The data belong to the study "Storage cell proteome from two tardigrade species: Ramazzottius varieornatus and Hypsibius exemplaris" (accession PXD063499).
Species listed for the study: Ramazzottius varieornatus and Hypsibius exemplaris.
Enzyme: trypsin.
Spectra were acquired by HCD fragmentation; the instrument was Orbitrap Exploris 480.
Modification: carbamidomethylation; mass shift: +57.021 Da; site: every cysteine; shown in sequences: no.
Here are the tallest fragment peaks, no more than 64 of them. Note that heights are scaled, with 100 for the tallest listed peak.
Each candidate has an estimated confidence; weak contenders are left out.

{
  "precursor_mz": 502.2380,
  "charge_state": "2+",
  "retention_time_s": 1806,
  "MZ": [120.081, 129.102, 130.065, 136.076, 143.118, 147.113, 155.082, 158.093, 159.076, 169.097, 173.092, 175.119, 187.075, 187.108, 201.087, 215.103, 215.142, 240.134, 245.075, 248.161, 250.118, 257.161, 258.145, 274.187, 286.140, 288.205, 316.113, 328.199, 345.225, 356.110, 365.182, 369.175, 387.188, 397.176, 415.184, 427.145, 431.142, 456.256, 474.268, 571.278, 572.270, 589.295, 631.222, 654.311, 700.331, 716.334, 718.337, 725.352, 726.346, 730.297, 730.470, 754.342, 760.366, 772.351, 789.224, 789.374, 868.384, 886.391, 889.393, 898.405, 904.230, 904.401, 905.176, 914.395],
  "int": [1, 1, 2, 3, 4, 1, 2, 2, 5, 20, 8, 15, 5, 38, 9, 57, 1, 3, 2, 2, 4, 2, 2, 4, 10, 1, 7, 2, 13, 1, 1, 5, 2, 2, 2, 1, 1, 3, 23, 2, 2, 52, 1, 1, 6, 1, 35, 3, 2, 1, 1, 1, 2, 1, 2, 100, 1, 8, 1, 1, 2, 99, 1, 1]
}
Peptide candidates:
  VDAEDEAVR	almost certain
Mods: none
Chemical formula: C40H66N12O18
Calculated mass: 1002.4618 Da
Matched intensity: 85%
Cleavages seen: 8 of 8
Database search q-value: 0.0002
Protein match: P-type domain-containing protein (RvY_18278-1, A0A1D1W6V6)
Position in protein: 396-404
Taxon: Ramazzottius varieornatus
Fragment ions: 158.093 is y_1-NH3, 173.092 is AE-CO internal, 175.119 is y_1, 187.108 is a_2, 201.087 is AE internal, 215.103 is b_2, 245.075 is ED internal, 257.161 is y_2-NH3, 258.145 is a_3, 274.187 is y_2, 286.140 is b_3, 316.113 is DAE internal, 328.199 is y_3-NH3, 345.225 is y_3, 387.188 is a_4, 397.176 is b_4-H2O, 415.184 is b_4, 431.142 is DAED internal, 456.256 is y_4-H2O, 474.268 is y_4, 572.270 is y_5-NH3, 589.295 is y_5, 700.331 is y_6-H2O, 718.337 is y_6, 730.297 is b_7, 772.351 is y_7-NH3, 789.374 is y_7, 886.391 is y_8-H2O, 904.401 is y_8